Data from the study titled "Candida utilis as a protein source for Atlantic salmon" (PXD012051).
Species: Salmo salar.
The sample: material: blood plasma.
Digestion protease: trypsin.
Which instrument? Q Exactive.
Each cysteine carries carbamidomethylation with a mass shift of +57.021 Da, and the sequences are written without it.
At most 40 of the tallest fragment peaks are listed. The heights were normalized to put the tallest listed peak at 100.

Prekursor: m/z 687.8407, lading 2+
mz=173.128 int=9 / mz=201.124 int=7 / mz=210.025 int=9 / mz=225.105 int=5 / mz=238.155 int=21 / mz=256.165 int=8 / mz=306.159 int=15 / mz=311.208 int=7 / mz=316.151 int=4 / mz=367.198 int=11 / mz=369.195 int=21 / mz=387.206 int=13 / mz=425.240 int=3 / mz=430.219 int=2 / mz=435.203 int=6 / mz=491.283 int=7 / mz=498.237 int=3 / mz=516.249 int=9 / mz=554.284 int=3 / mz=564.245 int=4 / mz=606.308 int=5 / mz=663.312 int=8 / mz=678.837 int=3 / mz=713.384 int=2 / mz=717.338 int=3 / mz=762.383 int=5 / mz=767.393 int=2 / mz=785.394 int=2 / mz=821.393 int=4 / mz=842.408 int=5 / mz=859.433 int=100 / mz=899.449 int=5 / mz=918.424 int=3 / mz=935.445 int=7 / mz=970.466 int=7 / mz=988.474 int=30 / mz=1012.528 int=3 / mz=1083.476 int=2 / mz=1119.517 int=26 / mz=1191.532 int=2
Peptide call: (fo)-VKMEPVVEEMR (confidence 85%)
Modified residues: formylation on the N-terminus; Molecular formula: C58H99N15O19S2; Theoretical neutral mass: 1373.6683 Da; Precursor mass error: -1.1 ppm; Share of listed intensity explained: 75%; Bond coverage: 8 of 10; From protein: Apolipoprotein A-I (APOA1, B5XBH3); Taxon: Salmo salar; Measured neutral mass: 1373.667 Da
Interpreted peaks:
238.155  b2-18
256.165  b2
306.159  y2
369.195  b3-18
387.206  b3
425.240  int(EPVV)
430.219  y7^2+
435.203  y3
498.237  b4-18
516.249  b4
554.284  int(PVVEE)
564.245  y4
663.312  y5
678.837  precursor-18^2+
762.383  y6
842.408  y7-17
859.433  y7
970.466  y8-18
988.474  y8
1119.517  y9